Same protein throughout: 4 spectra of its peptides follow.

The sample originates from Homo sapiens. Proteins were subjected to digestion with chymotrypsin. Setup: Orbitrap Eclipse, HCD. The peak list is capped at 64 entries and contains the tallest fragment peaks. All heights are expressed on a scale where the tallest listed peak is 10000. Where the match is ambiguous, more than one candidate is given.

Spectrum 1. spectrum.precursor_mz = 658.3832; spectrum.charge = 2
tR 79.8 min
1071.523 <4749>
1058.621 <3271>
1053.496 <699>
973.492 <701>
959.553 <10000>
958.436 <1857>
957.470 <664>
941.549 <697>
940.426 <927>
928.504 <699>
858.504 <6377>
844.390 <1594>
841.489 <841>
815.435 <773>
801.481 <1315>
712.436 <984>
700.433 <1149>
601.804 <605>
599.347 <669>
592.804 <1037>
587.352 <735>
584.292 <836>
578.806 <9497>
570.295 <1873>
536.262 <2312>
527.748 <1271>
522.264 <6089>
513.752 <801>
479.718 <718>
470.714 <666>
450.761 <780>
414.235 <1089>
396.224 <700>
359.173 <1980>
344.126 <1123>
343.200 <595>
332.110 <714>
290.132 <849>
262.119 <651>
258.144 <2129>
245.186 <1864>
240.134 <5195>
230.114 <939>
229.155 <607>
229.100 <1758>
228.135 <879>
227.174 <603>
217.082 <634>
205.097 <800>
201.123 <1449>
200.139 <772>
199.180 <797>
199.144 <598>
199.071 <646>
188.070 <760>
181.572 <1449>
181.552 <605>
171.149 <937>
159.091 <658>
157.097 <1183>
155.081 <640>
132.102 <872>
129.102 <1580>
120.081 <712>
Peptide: GTVVTGTLERGIL
Confidence: high, 99%
Fragment assignments:
1071.523 <4749> (unknown)
1058.621 <3271> (y10)
1053.496 <699> (unknown)
973.492 <701> (unknown)
959.553 <10000> (y9)
958.436 <1857> (unknown)
957.470 <664> (unknown)
941.549 <697> (y9-H2O)
940.426 <927> (unknown)
928.504 <699> (unknown)
858.504 <6377> (y8)
844.390 <1594> (unknown)
841.489 <841> (unknown)
815.435 <773> (unknown)
801.481 <1315> (y7)
712.436 <984> (unknown)
700.433 <1149> (y6)
601.804 <605> (unknown)
599.347 <669> (unknown)
592.804 <1037> (unknown)
587.352 <735> (y5)
584.292 <836> (unknown)
578.806 <9497> (unknown)
570.295 <1873> (unknown)
536.262 <2312> (unknown)
527.748 <1271> (unknown)
522.264 <6089> (unknown)
513.752 <801> (unknown)
479.718 <718> (unknown)
470.714 <666> (unknown)
450.761 <780> (unknown)
414.235 <1089> (unknown)
396.224 <700> (unknown)
359.173 <1980> (unknown)
344.126 <1123> (unknown)
343.200 <595> (unknown)
332.110 <714> (unknown)
290.132 <849> (unknown)
262.119 <651> (unknown)
258.144 <2129> (b3)
245.186 <1864> (y2)
240.134 <5195> (b3-H2O)
230.114 <939> (unknown)
229.155 <607> (unknown)
229.100 <1758> (unknown)
228.135 <879> (unknown)
227.174 <603> (y2-H2O)
217.082 <634> (unknown)
205.097 <800> (unknown)
201.123 <1449> (unknown)
200.139 <772> (unknown)
199.180 <797> (unknown)
199.144 <598> (unknown)
199.071 <646> (unknown)
188.070 <760> (unknown)
181.572 <1449> (unknown)
181.552 <605> (unknown)
171.149 <937> (unknown)
159.091 <658> (unknown)
157.097 <1183> (unknown)
155.081 <640> (unknown)
132.102 <872> (y1)
129.102 <1580> (unknown)
120.081 <712> (unknown)

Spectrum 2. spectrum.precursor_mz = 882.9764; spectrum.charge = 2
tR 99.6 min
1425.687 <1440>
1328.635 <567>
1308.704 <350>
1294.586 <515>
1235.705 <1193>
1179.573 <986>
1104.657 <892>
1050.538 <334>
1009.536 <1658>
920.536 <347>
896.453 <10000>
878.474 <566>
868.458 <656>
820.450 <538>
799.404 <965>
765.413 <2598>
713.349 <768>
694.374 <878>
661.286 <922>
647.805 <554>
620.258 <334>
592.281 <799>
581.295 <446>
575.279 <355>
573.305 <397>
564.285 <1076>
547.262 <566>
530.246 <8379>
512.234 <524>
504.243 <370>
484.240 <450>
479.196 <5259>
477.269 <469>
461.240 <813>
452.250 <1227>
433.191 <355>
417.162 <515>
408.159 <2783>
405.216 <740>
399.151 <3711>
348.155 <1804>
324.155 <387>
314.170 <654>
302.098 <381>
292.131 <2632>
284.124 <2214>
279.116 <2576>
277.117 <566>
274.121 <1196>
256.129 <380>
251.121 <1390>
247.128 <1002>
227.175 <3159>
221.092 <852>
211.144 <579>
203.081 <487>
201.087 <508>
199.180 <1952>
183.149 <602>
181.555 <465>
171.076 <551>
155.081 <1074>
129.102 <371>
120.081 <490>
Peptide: IILPPEKELAMPGEDL
Confidence: high, 99%
Fragment assignments:
1425.687 <1440> (y13)
1328.635 <567> (y12)
1308.704 <350> (unknown)
1294.586 <515> (unknown)
1235.705 <1193> (b11)
1179.573 <986> (unknown)
1104.657 <892> (b10)
1050.538 <334> (unknown)
1009.536 <1658> (unknown)
920.536 <347> (b8)
896.453 <10000> (unknown)
878.474 <566> (unknown)
868.458 <656> (unknown)
820.450 <538> (unknown)
799.404 <965> (unknown)
765.413 <2598> (unknown)
713.349 <768> (y13++)
694.374 <878> (int(PPEKEL))
661.286 <922> (y6)
647.805 <554> (unknown)
620.258 <334> (unknown)
592.281 <799> (unknown)
581.295 <446> (int(PPEKE))
575.279 <355> (unknown)
573.305 <397> (unknown)
564.285 <1076> (unknown)
547.262 <566> (unknown)
530.246 <8379> (y5)
512.234 <524> (y5-H2O)
504.243 <370> (unknown)
484.240 <450> (int(PEKE))
479.196 <5259> (unknown)
477.269 <469> (unknown)
461.240 <813> (unknown)
452.250 <1227> (int(PPEK))
433.191 <355> (y4)
417.162 <515> (unknown)
408.159 <2783> (unknown)
405.216 <740> (unknown)
399.151 <3711> (int(PGED))
348.155 <1804> (unknown)
324.155 <387> (int(PPE))
314.170 <654> (int(ELA))
302.098 <381> (int(GED))
292.131 <2632> (unknown)
284.124 <2214> (int(PGE))
279.116 <2576> (unknown)
277.117 <566> (unknown)
274.121 <1196> (unknown)
256.129 <380> (unknown)
251.121 <1390> (unknown)
247.128 <1002> (y2)
227.175 <3159> (b2)
221.092 <852> (unknown)
211.144 <579> (unknown)
203.081 <487> (unknown)
201.087 <508> (unknown)
199.180 <1952> (a2)
183.149 <602> (unknown)
181.555 <465> (unknown)
171.076 <551> (unknown)
155.081 <1074> (unknown)
129.102 <371> (unknown)
120.081 <490> (unknown)

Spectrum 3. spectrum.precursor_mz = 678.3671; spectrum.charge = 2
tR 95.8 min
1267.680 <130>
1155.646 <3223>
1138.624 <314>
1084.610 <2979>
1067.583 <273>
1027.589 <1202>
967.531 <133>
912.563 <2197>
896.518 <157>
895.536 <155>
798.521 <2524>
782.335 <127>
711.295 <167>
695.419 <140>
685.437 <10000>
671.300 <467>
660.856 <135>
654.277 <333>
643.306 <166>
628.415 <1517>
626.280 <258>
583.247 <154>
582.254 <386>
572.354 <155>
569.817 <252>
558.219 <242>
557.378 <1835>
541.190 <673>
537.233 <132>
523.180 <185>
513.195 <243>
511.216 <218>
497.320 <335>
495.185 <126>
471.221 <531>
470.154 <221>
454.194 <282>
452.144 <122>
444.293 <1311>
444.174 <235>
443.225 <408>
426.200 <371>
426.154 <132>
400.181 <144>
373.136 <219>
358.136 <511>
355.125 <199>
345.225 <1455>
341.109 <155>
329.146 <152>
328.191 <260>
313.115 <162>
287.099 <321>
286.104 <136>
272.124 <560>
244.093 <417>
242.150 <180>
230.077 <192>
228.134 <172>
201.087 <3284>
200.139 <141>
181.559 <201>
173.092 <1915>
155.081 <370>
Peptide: AEAGDNLGALVRGL
Confidence: high, 99%
Fragment assignments:
1267.680 <130> (unknown)
1155.646 <3223> (y12)
1138.624 <314> (y12-NH3)
1084.610 <2979> (y11)
1067.583 <273> (y11-NH3)
1027.589 <1202> (y10)
967.531 <133> (unknown)
912.563 <2197> (y9)
896.518 <157> (unknown)
895.536 <155> (y9-NH3)
798.521 <2524> (y8)
782.335 <127> (b9-NH3)
711.295 <167> (b8-NH3)
695.419 <140> (unknown)
685.437 <10000> (y7)
671.300 <467> (b7)
660.856 <135> (unknown)
654.277 <333> (b7-NH3)
643.306 <166> (a7)
628.415 <1517> (y6)
626.280 <258> (unknown)
583.247 <154> (unknown)
582.254 <386> (unknown)
572.354 <155> (unknown)
569.817 <252> (y12-NH3++)
558.219 <242> (b6)
557.378 <1835> (y5)
541.190 <673> (b6-NH3)
537.233 <132> (unknown)
523.180 <185> (unknown)
513.195 <243> (unknown)
511.216 <218> (unknown)
497.320 <335> (unknown)
495.185 <126> (unknown)
471.221 <531> (unknown)
470.154 <221> (unknown)
454.194 <282> (unknown)
452.144 <122> (unknown)
444.293 <1311> (y4)
444.174 <235> (b5)
443.225 <408> (unknown)
426.200 <371> (unknown)
426.154 <132> (unknown)
400.181 <144> (int(GDNL))
373.136 <219> (int(EAGD))
358.136 <511> (int(AGDN))
355.125 <199> (unknown)
345.225 <1455> (y3)
341.109 <155> (unknown)
329.146 <152> (b4)
328.191 <260> (unknown)
313.115 <162> (unknown)
287.099 <321> (int(GDN))
286.104 <136> (unknown)
272.124 <560> (b3)
244.093 <417> (int(AGD))
242.150 <180> (int(LGA))
230.077 <192> (int(DN))
228.134 <172> (int(NL))
201.087 <3284> (b2)
200.139 <141> (int(NL-CO))
181.559 <201> (unknown)
173.092 <1915> (a2)
155.081 <370> (unknown)

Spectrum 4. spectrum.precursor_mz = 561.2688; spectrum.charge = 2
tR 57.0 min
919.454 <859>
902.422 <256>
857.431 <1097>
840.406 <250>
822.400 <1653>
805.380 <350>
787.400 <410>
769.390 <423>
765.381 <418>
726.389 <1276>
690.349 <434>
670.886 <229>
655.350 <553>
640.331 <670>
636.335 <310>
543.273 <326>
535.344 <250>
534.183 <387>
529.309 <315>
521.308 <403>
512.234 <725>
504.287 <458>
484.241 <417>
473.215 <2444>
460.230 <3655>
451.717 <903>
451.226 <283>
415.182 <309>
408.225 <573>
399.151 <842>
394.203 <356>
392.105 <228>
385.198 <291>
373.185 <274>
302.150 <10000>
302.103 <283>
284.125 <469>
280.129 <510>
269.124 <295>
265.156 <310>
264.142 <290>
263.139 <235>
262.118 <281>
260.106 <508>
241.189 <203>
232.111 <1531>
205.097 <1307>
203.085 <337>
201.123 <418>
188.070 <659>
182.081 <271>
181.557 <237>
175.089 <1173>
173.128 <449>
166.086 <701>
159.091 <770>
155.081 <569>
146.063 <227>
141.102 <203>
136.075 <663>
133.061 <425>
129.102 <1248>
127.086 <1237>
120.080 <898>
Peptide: AMPGEDLKFN
Confidence: high, 99%
Fragment assignments:
919.454 <859> (y8)
902.422 <256> (y8-NH3)
857.431 <1097> (unknown)
840.406 <250> (unknown)
822.400 <1653> (y7)
805.380 <350> (y7-NH3)
787.400 <410> (unknown)
769.390 <423> (unknown)
765.381 <418> (y6)
726.389 <1276> (unknown)
690.349 <434> (unknown)
670.886 <229> (unknown)
655.350 <553> (unknown)
640.331 <670> (int(PGEDLK))
636.335 <310> (y5)
543.273 <326> (unknown)
535.344 <250> (unknown)
534.183 <387> (unknown)
529.309 <315> (unknown)
521.308 <403> (y4)
512.234 <725> (int(PGEDL))
504.287 <458> (y4-NH3)
484.241 <417> (unknown)
473.215 <2444> (unknown)
460.230 <3655> (y8++)
451.717 <903> (y8-NH3++)
451.226 <283> (y8-H2O++)
415.182 <309> (int(GEDL))
408.225 <573> (y3)
399.151 <842> (int(PGED))
394.203 <356> (unknown)
392.105 <228> (unknown)
385.198 <291> (unknown)
373.185 <274> (unknown)
302.150 <10000> (unknown)
302.103 <283> (unknown)
284.125 <469> (int(PGE))
280.129 <510> (y2)
269.124 <295> (unknown)
265.156 <310> (unknown)
264.142 <290> (unknown)
263.139 <235> (unknown)
262.118 <281> (y2-H2O)
260.106 <508> (unknown)
241.189 <203> (unknown)
232.111 <1531> (unknown)
205.097 <1307> (unknown)
203.085 <337> (b2)
201.123 <418> (unknown)
188.070 <659> (unknown)
182.081 <271> (unknown)
181.557 <237> (unknown)
175.089 <1173> (a2)
173.128 <449> (unknown)
166.086 <701> (unknown)
159.091 <770> (unknown)
155.081 <569> (unknown)
146.063 <227> (unknown)
141.102 <203> (unknown)
136.075 <663> (unknown)
133.061 <425> (y1)
129.102 <1248> (unknown)
127.086 <1237> (unknown)
120.080 <898> (immonium F)

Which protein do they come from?
Elongation factor Tu, mitochondrial (TUFM, P49411).

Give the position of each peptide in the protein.
GTVVTGTLERGIL (275-287), AEAGDNLGALVRGL (319-332), IILPPEKELAMPGEDL (392-407), AMPGEDLKFN (401-410).

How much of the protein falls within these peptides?
46 of 455 residues (10%).